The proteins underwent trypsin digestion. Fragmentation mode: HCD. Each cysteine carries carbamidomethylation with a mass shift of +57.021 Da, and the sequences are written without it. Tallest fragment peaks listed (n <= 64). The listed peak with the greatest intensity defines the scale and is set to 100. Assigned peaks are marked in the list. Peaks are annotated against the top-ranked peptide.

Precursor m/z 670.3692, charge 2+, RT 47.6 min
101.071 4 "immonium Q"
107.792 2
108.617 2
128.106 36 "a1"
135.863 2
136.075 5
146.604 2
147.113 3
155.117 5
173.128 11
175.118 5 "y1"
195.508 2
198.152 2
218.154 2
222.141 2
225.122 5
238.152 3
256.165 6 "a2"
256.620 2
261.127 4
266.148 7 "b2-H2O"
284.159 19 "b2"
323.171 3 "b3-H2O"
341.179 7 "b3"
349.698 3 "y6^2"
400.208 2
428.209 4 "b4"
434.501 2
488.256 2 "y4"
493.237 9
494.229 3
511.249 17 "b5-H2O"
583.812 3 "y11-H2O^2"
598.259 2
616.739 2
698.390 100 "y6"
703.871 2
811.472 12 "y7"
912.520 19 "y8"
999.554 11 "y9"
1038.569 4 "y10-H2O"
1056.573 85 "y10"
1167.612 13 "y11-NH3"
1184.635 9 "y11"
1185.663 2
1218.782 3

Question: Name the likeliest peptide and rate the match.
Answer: [Acetyl]-IQGSTIPINQAR 0.99

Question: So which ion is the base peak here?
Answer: The ion observed at m/z 698.390 is y6. It represents the last 6 residues (PINQAR), charge 1+.

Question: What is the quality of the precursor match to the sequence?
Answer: Calculation gives m/z 670.3701, hence an error of -1.3 ppm.

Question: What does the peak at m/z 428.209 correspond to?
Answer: The m/z 428.209 peak is b4, meaning the first 4 residues (IQGS), charge 1+.